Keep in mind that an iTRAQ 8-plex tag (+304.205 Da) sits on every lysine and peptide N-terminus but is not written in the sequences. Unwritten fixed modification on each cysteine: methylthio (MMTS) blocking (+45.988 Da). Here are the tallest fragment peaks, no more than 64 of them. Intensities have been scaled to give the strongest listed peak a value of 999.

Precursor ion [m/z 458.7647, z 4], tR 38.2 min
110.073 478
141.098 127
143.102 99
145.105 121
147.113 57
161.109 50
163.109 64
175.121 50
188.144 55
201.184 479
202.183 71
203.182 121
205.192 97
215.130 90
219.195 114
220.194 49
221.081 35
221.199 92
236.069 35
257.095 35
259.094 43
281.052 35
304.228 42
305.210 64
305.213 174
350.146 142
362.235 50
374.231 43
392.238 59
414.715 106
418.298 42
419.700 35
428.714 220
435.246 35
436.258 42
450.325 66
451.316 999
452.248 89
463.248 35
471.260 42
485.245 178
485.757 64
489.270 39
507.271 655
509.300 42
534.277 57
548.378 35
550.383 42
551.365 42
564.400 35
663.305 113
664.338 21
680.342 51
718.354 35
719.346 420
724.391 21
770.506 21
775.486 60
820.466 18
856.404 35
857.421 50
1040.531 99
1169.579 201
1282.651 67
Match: SDPDHLAELVK (99%)
Modifications: only the fixed ones
Elemental formula: C67[13C]14H134N20[15N]2O25
Monoisotopic mass: 1831.0301 Da
Precursor mass error: -0.2 ppm
Intensity explained: 55%
Bonds covered: 9 of 10
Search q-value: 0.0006
Species: Homo sapiens
Neutral mass: 1831.030 Da
Explained peaks:
| m/z | ion |
|---|---|
| 110.07 | immonium H |
| 305.21 | intact tag |
| 350.15 | int. PDH |
| 392.24 | b1 |
| 419.70 | b5-H2O^2+ |
| 428.71 | b5^2+ |
| 451.32 | y1 |
| 485.25 | b6^2+ |
| 489.27 | b2-H2O |
| 507.27 | b2 |
| 550.38 | y2 |
| 663.31 | int. PDHLAE |
| 719.35 | b4 |
| 775.49 | y4-NH3 |
| 856.40 | b5 |
| 1040.53 | b7 |
| 1169.58 | b8 |
| 1282.65 | b9 |

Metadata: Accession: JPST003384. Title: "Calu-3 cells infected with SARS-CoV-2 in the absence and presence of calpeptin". The sample is from Homo sapiens. Sample conditions: strain: Calu-3; material: cells. Digest: trypsin. Acquisition instrument: TripleTOF 5600.